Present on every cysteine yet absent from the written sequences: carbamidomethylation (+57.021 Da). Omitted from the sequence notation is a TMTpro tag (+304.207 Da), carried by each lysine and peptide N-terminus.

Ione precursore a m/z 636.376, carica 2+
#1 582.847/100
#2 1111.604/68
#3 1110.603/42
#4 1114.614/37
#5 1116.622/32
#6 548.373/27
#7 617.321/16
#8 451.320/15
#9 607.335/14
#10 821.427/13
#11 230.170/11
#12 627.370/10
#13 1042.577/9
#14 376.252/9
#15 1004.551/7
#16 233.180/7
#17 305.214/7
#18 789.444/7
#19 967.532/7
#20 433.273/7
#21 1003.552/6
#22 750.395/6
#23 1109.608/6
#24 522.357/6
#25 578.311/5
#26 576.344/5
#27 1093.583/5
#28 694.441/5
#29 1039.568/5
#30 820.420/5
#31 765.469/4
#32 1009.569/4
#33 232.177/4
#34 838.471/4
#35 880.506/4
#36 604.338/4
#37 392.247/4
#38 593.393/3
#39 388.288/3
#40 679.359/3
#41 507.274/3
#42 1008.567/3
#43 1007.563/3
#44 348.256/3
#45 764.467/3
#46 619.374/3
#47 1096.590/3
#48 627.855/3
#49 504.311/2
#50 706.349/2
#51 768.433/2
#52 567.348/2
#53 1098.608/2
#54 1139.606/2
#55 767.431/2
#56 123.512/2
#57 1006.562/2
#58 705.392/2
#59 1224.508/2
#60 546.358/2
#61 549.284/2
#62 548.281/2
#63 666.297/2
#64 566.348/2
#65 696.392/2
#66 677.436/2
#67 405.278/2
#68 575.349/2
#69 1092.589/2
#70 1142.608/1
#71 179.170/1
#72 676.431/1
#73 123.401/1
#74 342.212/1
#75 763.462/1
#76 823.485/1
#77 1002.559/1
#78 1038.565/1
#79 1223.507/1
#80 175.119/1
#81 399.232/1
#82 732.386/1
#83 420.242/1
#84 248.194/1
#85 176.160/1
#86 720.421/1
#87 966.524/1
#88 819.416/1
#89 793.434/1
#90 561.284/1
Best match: SGETAAK [90%]
Mods: only the fixed ones; Molecular formula: C42[13C]14H96N10[15N]4O18; Calculated mass: 1270.7378 Da; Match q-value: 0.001; Protein: Small ribosomal subunit protein mS39 (Ptcd3, Q14C51); Position in protein: 113-119; Neutral mass: 1270.737 Da; Residues whose order the peaks leave open: none
Peak assignments: 451.320 (y(1) +K), 522.357 (y(2) +A), 593.393 (y(3) +A), 694.441 (y(4) +T), 823.485 (y(5) +E), 880.506 (y(6) +G), 392.247 (b(1) +S), 578.311 (b(3) +GE), 679.359 (b(4) +T), 750.395 (b(5) +A), 821.427 (b(6) +A), 676.431 (y(4)-H2O), 732.386 (b(5)-H2O), 793.434 (a(6)), 627.370 (p-H2O++), 305.214 (intact tag)

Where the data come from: Species of origin: Mus musculus. Conditions of this sample: extract: streptavidin-enriched biotinylated proteins; fraction: fraction 4. The proteins were cleaved with trypsin. Precursors were fragmented using HCD.